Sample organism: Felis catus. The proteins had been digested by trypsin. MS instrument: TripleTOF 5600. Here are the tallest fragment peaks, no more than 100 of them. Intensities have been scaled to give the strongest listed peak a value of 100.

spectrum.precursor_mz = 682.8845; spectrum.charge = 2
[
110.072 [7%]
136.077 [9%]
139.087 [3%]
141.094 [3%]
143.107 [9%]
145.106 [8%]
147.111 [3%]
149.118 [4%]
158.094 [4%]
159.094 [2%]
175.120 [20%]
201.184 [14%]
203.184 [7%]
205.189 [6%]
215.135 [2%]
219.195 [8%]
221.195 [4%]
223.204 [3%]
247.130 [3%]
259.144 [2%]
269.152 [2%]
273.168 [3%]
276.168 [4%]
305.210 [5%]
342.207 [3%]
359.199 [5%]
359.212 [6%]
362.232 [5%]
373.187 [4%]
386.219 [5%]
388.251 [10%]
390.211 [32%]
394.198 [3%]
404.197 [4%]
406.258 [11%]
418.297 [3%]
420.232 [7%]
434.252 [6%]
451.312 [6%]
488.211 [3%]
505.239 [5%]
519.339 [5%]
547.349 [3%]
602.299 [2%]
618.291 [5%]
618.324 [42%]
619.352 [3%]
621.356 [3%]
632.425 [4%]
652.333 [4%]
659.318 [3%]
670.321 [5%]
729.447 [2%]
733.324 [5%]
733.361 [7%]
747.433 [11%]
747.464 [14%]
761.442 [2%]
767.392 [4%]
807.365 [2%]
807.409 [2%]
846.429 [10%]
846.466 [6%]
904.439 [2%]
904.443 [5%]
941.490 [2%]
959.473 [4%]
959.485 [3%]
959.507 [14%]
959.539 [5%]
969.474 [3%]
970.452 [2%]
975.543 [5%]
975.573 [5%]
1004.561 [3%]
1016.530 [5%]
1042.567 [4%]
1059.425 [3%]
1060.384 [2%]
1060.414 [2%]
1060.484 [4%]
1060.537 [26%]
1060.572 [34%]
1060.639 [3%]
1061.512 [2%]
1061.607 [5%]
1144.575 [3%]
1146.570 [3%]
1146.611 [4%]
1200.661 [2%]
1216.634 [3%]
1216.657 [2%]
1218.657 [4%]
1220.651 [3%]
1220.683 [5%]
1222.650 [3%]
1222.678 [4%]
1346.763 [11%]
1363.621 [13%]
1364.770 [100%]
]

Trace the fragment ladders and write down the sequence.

Neutral precursor mass: 1363.754 Da, from m/z 682.8845 at charge 2+.

y-ion series, C-terminus onward, starting at 19.018 (water plus a proton):
y1 175.120: +156.102 = R
y2 276.168: +101.048 = T
y3 390.211: +114.043 = N
y4 505.239: +115.028 = D
y5 618.324: +113.085 = L/I
y6 733.361: +115.037 = D
y7 846.429: +113.068 = L/I
y8 959.507: +113.078 = L/I
Last y -> MH+ (whole peptide): 405.25 = T with the terminal +304.21

The b-ion series, read from the N-terminus, with a start of 1.007 (one proton):
b1 406.258: +405.251 = T with the terminal +304.21
b2 519.339: +113.081 = L/I
b3 632.425: +113.086 = L/I
b4 747.464: +115.039 = D
b6 975.573: +228.109 = a gap (could be D + L/I, or E + V, or M + P, in either order)
Subtract the last b ion from the whole peptide (MH+, less water): 371.18 = an unassigned stretch

The peptide comes out as (+304.21)-TLLDIDNTR, calculated mass 1363.761 Da. These steps cannot tell L from I.

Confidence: 99%
Assignments:
  158.094 y(1)-NH3
  175.120 y(1)
  259.144 y(2)-NH3
  276.168 y(2)
  373.187 y(3)-NH3
  390.211 y(3)
  406.258 b(1)
  488.211 y(4)-NH3
  505.239 y(4)
  519.339 b(2)
  618.324 y(5)
  632.425 b(3)
  729.447 b(4)-H2O
  733.361 y(6)
  747.464 b(4)
  846.429 y(7)
  941.490 y(8)-H2O
  959.507 y(8)
  975.573 b(6)
  1364.770 precursor